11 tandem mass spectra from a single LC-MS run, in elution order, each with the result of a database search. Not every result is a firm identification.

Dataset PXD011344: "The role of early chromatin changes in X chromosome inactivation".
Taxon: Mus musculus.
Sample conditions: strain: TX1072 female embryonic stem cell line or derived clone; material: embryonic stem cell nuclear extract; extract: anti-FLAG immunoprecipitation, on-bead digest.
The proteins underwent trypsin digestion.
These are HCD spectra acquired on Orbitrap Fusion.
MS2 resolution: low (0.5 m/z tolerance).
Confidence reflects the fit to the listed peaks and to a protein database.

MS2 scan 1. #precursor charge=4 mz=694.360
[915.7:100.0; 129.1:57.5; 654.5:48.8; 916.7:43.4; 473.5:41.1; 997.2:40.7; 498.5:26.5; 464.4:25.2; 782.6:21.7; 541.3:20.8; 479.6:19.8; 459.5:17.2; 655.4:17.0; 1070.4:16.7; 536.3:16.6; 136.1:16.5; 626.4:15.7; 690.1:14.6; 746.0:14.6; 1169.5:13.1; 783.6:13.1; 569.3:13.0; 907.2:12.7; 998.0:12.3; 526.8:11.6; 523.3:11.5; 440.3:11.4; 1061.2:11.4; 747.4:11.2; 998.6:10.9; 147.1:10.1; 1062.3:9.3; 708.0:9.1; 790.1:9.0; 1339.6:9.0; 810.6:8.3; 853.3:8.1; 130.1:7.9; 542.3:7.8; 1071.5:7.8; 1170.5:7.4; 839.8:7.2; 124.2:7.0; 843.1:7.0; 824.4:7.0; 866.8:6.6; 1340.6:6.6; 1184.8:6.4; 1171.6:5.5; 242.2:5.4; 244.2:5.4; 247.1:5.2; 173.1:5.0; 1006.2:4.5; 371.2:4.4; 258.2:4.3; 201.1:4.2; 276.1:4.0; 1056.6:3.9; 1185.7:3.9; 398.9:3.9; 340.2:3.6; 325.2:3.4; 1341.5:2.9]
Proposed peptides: no reliable match

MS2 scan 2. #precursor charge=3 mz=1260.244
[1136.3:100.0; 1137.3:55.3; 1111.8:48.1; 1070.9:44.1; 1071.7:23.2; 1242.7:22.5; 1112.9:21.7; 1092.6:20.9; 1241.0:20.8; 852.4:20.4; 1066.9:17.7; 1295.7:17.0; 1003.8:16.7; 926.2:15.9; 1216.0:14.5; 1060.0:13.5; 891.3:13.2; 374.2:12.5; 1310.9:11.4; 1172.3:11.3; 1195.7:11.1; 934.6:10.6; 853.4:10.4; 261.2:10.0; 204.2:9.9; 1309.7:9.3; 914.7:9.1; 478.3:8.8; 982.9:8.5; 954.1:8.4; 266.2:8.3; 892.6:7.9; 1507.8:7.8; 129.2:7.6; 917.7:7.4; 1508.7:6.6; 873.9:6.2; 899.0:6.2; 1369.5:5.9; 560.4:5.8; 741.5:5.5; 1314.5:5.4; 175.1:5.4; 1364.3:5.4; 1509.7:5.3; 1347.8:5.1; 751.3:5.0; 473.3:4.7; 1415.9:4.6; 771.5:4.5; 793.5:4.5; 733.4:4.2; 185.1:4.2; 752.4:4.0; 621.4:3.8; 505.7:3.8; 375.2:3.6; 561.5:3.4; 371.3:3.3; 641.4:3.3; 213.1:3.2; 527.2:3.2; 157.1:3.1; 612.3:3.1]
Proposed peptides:
* ALEAAASHTPMGSAPDPPAPDSAYCSSSSSSSSLSVLGGK via the M+1 peak (99%)
PTMs: none | Protein's organism: Mus musculus
Explained peaks: 129.2 -> y1-H2O, 157.1 -> a2, 185.1 -> b2, 204.2 -> y2, 261.2 -> y3, 374.2 -> y4, 375.2 -> y4 iso1, 473.3 -> y5, 527.2 -> b6, 560.4 -> y6, 733.4 -> b8-H2O, 751.3 -> b8, 852.4 -> b9, 853.4 -> b9 iso1, 934.6 -> y10, 1003.8 -> y21^2, 1136.3 -> y24^2, 1195.7 -> y13, 1295.7 -> b14, 1507.8 -> b16, 1508.7 -> b16 iso1

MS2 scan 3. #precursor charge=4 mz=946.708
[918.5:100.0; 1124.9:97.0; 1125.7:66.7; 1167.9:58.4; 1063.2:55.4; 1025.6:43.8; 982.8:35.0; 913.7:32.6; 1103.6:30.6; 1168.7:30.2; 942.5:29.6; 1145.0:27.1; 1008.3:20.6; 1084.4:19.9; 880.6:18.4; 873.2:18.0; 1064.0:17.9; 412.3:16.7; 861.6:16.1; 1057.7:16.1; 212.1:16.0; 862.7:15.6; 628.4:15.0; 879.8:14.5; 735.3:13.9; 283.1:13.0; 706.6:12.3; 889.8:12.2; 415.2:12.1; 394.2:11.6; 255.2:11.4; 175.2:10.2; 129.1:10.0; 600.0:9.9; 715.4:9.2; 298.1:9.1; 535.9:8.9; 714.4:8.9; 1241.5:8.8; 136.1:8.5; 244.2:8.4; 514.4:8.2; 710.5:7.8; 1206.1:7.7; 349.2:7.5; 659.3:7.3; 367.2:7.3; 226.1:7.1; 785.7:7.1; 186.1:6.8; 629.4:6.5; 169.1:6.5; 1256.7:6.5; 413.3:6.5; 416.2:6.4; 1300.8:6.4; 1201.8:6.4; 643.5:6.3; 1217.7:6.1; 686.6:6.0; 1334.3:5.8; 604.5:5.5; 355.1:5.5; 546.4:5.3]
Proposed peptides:
* GGPAEGQLQENDRVAM[Oxidation]VNGVSMDNVEHAFAVQQLR via the M+1 peak (55%)
* GGPAEGQLQENDRVAM[Oxidation]VN[Deamidated]GVSMDNVEHAFAVQQLR (30%)
The extra dalton could be deamidation or an isotope peak.
Protein's organism: Mus musculus
Explained peaks, assuming the first: 175.2 -> y1, 212.1 -> b3, 255.2 -> a4, 283.1 -> b4, 394.2 -> b5-H2O, 412.3 -> b5, 413.3 -> b5 iso1, 600.0 -> y10^2, 643.5 -> y5, 706.6 -> y12^2, 710.5 -> b8, 714.4 -> y6, 861.6 -> y7, 873.2 -> y15^2, 982.8 -> y26^3, 1008.3 -> y18^2, 1025.6 -> y27^3, 1057.7 -> y19^2, 1063.2 -> y28^3 or b21^2, 1124.9 -> y30^3, 1167.9 -> y31^3

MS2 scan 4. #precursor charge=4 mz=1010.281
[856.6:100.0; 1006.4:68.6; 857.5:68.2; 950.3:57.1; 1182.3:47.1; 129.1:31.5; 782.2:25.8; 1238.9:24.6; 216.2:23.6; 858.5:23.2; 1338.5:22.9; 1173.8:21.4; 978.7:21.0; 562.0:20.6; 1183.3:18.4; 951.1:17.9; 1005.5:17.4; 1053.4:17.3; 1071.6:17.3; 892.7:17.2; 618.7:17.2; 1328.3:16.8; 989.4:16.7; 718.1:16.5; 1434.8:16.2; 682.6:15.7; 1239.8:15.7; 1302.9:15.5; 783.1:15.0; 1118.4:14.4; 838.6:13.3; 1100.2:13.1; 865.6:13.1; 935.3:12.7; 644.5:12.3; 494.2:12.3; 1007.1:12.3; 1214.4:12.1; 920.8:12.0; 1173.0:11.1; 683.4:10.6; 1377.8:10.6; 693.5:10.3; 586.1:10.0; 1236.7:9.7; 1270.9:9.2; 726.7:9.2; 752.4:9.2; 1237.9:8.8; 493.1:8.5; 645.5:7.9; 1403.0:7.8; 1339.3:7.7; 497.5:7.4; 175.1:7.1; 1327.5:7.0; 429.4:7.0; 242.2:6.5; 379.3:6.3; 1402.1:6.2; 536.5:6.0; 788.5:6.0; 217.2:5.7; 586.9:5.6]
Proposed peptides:
* KLHDEEIQELQAQIQEQHVQIDVDVSKPDLTAALR via the M+1 peak (45%)
* KLHDEEIQELQAQIQEQ[Deamidated]HVQIDVDVSKPDLTAALR (15%)
* KLHDEEIQELQAQIQEQHVQ[Deamidated]IDVDVSKPDLTAALR (15%)
Explained peaks, assuming the first: 175.1 -> y1, 242.2 -> b2, 379.3 -> b3, 493.1 -> y9^2, 494.2 -> b4, 497.5 -> b8^2, 536.5 -> y10^2, 562.0 -> b9^2, 586.1 -> y11^2, 618.7 -> b10^2, 644.5 -> y6, 682.6 -> b11^2, 718.1 -> b12^2, 752.4 -> b6, 788.5 -> y21^3, 838.6 -> b14^2 or y8-H2O, 856.6 -> y8, 857.5 -> y8 iso1, 865.6 -> b7, 920.8 -> y17^2, 989.4 -> y18^2, 1053.4 -> y19^2, 1071.6 -> y10, 1327.5 -> b22^2, 1402.1 -> y25^2, 1434.8 -> b12

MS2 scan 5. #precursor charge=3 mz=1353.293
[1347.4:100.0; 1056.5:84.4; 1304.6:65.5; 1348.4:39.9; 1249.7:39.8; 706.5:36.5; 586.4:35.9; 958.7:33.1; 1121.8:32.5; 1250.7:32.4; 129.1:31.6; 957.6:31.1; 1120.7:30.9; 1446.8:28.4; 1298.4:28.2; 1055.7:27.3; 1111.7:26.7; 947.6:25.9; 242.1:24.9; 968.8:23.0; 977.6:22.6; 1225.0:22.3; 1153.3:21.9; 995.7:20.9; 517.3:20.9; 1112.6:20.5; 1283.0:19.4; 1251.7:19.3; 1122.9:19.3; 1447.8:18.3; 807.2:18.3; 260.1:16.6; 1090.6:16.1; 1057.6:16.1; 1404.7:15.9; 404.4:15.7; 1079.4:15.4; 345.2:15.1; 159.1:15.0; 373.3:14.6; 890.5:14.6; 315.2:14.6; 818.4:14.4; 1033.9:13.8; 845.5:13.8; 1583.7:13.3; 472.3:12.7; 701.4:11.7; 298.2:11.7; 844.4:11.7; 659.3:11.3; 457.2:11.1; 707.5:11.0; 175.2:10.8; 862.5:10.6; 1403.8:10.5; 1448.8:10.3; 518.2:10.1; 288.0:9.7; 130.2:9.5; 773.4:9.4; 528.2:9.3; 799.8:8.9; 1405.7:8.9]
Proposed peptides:
* RFEIINAIYEPTEEECEWKPDEEDEVSEELKEK via the M+2 peak (90%)
PTMs: none | Protein's organism: Mus musculus
Explained peaks: 129.1 -> a1 or y1-H2O, 159.1 -> imm(W), 404.4 -> y3, 517.3 -> y4, 528.2 -> b4-H2O, 659.3 -> b5, 773.4 -> b6, 844.4 -> b7 or y7-H2O, 845.5 -> y7-NH3, 862.5 -> y7, 957.6 -> b8, 995.7 -> y16^2, 1033.9 -> b17^2 or y25^3, 1090.6 -> y9, 1111.7 -> y18^2, 1120.7 -> b9, 1249.7 -> b10, 1250.7 -> b10 iso1, 1446.8 -> y12-NH3

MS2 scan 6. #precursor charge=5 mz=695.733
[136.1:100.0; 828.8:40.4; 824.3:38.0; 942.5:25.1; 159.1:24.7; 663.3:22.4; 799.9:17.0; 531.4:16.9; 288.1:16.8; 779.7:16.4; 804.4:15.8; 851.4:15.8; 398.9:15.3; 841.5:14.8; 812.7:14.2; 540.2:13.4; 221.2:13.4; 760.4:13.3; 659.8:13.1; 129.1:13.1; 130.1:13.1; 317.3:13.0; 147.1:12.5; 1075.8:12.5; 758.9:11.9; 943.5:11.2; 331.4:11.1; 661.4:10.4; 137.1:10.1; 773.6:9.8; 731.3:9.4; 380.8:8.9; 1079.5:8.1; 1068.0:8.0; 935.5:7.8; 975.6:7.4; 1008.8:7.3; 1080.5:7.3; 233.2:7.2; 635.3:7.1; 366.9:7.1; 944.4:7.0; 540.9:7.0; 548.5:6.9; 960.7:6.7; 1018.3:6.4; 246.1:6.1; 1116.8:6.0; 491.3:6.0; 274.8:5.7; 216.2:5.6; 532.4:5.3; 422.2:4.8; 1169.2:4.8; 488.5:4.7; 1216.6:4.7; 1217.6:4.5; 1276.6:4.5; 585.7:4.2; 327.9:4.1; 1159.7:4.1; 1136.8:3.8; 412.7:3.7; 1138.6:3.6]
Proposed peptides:
* YPIEHGIITNWDDM[Oxidation]EKIWHHTFYNELR via the M+1 peak (30%)
* YPIEHGIITN[Deamidated]WDDM[Oxidation]EKIWHHTFYNELR (10%)
Explained peaks, assuming the first: 136.1 -> imm(Y), 159.1 -> imm(W), 233.2 -> a2, 288.1 -> y2, 531.4 -> y4, 532.4 -> y4 iso1, 540.2 -> y8^2, 663.3 -> b11^2, 779.7 -> y17^3, 841.5 -> y6, 851.4 -> b14^2 or y19^3, 942.5 -> y7, 943.5 -> y7 iso1, 960.7 -> y14^2, 1018.3 -> y15^2, 1075.8 -> y16^2, 1079.5 -> y8, 1138.6 -> b10, 1159.7 -> y17-H2O^2, 1216.6 -> y9, 1217.6 -> y9 iso1

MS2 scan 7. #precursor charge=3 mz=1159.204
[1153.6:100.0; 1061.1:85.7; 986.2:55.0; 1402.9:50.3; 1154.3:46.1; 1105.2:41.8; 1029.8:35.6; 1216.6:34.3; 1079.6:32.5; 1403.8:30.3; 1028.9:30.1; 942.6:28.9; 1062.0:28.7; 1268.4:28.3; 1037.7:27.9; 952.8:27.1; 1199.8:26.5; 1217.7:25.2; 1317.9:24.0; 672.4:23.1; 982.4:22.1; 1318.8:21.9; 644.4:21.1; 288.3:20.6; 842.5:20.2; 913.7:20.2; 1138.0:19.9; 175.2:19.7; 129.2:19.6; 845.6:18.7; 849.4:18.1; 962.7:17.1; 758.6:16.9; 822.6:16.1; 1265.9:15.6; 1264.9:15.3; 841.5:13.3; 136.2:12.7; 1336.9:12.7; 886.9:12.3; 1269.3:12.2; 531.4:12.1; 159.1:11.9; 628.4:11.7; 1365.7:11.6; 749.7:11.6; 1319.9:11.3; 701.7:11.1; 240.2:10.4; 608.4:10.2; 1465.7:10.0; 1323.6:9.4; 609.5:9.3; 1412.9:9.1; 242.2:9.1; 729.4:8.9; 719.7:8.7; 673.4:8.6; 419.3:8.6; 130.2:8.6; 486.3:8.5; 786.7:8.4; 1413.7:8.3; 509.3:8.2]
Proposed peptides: no peptide assigned

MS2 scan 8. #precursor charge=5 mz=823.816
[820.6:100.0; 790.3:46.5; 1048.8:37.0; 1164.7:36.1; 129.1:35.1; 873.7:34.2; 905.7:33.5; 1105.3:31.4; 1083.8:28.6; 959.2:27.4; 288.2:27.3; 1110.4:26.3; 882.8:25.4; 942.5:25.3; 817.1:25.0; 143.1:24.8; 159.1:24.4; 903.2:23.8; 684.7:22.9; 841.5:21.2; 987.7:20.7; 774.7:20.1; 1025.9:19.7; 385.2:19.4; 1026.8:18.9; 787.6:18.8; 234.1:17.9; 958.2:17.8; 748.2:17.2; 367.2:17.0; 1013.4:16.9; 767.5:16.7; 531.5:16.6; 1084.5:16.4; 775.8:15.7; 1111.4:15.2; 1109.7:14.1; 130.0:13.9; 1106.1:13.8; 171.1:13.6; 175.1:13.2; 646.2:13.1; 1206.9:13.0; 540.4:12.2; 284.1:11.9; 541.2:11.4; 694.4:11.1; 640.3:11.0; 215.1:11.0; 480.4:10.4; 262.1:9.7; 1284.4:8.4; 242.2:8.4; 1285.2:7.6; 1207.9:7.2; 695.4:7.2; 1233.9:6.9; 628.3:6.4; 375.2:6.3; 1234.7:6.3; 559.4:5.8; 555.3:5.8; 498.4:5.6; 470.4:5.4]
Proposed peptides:
* GILTLKYPIEHGIITNWDDMEKIW[Dioxidation]HHTFYNELR (65%)
* GILTLKYPIEHGIITNWDDM[Dioxidation]EKIWHHTFYNELR (10%)
Too few site-determining ions to place the modification firmly.
Explained peaks, assuming the first: 143.1 -> a2, 159.1 -> imm(W), 171.1 -> b2, 175.1 -> y1, 284.1 -> b3, 288.2 -> y2, 367.2 -> b4-H2O, 385.2 -> b4, 470.4 -> a5, 480.4 -> b5-H2O, 498.4 -> b5, 531.5 -> y4, 540.4 -> y8^2, 694.4 -> y5, 820.6 -> prec-H2O^5, 841.5 -> y6, 873.7 -> b16-H2O^2, 882.8 -> b16^2, 903.2 -> y13^2, 942.5 -> y7, 1083.8 -> y16^2, 1109.7 -> y26^3, 1206.9 -> y28^3, 1284.4 -> y19^2

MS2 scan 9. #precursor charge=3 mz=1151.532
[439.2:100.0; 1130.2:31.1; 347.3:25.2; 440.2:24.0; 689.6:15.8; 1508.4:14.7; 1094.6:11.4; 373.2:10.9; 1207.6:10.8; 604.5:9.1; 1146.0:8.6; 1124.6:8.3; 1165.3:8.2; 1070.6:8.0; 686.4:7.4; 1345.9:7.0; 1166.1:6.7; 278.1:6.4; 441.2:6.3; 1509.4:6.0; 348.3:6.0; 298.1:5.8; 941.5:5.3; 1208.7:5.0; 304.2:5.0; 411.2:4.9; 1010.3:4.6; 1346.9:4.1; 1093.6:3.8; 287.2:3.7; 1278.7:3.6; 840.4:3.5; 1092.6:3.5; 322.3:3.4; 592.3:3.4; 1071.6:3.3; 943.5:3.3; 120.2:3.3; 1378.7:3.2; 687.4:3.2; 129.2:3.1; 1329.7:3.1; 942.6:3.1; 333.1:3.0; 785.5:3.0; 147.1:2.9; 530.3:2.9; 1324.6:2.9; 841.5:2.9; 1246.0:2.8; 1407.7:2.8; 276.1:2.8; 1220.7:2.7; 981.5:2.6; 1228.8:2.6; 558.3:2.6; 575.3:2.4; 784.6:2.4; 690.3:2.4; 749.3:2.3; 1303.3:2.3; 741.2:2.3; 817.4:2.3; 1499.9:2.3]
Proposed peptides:
* FRC[Dioxidation]PEALFQPSFLGMESCGIHETTFNSIMK (45%)
* FRCPEALFQPSFLGM[Dioxidation]ESCGIHETTFNSIMK (15%)
Too few site-determining ions to place the modification firmly.
Explained peaks, assuming the first: 129.2 -> y1-H2O, 147.1 -> y1, 278.1 -> y2, 287.2 -> b2-NH3, 304.2 -> b2, 373.2 -> y3-H2O, 411.2 -> a3, 439.2 -> b3, 440.2 -> b3 iso1, 575.3 -> y5-NH3, 592.3 -> y5, 604.5 -> y10^2, 689.6 -> y12^2, 784.6 -> y14^2, 941.5 -> y8, 942.6 -> y8 iso1, 1070.6 -> y9, 1071.6 -> y9 iso1, 1124.6 -> b9, 1146.0 -> prec-H2O^3, 1165.3 -> y21^2, 1207.6 -> y10, 1208.7 -> y10 iso1

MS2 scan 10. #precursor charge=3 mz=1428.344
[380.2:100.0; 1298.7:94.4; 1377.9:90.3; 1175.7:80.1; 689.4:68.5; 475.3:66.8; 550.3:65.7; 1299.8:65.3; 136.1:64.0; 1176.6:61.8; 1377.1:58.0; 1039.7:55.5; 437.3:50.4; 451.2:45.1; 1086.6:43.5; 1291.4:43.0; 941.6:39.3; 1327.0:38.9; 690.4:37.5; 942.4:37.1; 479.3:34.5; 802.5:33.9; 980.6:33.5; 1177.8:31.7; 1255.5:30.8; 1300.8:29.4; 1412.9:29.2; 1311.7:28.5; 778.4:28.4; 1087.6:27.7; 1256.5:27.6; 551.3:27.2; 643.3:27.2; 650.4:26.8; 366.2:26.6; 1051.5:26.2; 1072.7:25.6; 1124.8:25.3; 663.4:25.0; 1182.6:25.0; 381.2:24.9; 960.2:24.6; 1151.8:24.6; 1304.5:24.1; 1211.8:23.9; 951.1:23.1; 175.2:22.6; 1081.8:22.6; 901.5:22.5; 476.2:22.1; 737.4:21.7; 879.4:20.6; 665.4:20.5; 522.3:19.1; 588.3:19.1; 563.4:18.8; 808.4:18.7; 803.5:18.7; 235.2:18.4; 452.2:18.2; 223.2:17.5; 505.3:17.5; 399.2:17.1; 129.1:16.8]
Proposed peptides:
* LCYVALDFENEM[Dioxidation]ATAASSSSLEKSYELPDGQVITIGNER (30%)
Explained peaks: 136.1 -> imm(Y), 175.2 -> y1, 380.2 -> b3, 381.2 -> b3 iso1, 451.2 -> y8^2 or a4, 475.3 -> y4, 476.2 -> y4 iso1, 479.3 -> b4, 522.3 -> a5, 550.3 -> b5, 551.3 -> b5 iso1, 588.3 -> y5, 663.4 -> b6, 689.4 -> y6, 690.4 -> y6 iso1, 778.4 -> b7, 802.5 -> y7, 803.5 -> y7 iso1, 808.4 -> y22^3, 901.5 -> y8, 960.2 -> y17^2, 1086.6 -> y10, 1087.6 -> y10 iso1, 1124.8 -> y20^2, 1211.8 -> y22^2, 1255.5 -> y23^2, 1298.7 -> y12, 1299.8 -> y12 iso1, 1377.1 -> y26^2

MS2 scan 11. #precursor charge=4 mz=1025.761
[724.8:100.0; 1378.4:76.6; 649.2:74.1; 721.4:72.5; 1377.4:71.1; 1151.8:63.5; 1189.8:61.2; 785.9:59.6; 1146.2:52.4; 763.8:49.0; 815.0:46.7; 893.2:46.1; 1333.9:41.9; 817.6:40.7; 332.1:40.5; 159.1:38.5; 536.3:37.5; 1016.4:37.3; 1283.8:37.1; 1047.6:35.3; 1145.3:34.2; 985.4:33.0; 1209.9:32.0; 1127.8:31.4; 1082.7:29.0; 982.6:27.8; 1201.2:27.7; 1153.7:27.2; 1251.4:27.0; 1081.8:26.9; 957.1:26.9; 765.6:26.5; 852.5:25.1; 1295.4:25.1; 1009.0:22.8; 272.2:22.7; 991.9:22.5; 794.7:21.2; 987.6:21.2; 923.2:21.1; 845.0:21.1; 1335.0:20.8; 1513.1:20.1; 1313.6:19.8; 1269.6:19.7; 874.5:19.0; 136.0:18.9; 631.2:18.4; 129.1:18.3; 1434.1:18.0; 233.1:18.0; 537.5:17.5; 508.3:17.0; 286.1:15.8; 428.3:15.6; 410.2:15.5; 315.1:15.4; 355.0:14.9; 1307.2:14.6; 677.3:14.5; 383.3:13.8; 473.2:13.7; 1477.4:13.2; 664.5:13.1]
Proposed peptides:
* YSVWIGGSILASLSTFQQMWISKQEYDESGPSIVHR (90%)
PTMs: none
Explained peaks: 136.0 -> imm(Y), 159.1 -> imm(W), 233.1 -> b2-H2O, 332.1 -> b3-H2O, 355.0 -> y6^2, 383.3 -> y7^2, 508.3 -> a4, 536.3 -> b4, 537.5 -> b4 iso1, 649.2 -> b5, 721.4 -> y18^3, 765.6 -> y7, 852.5 -> y8, 923.2 -> y16^2, 985.4 -> y25^3, 1009.0 -> y26^3, 1016.4 -> y17^2, 1081.8 -> y18^2, 1145.3 -> y19^2 or y31-H2O^3, 1209.9 -> y20^2, 1333.9 -> y22^2, 1377.4 -> y23^2, 1434.1 -> y24^2, 1477.4 -> y25^2, 1513.1 -> y26^2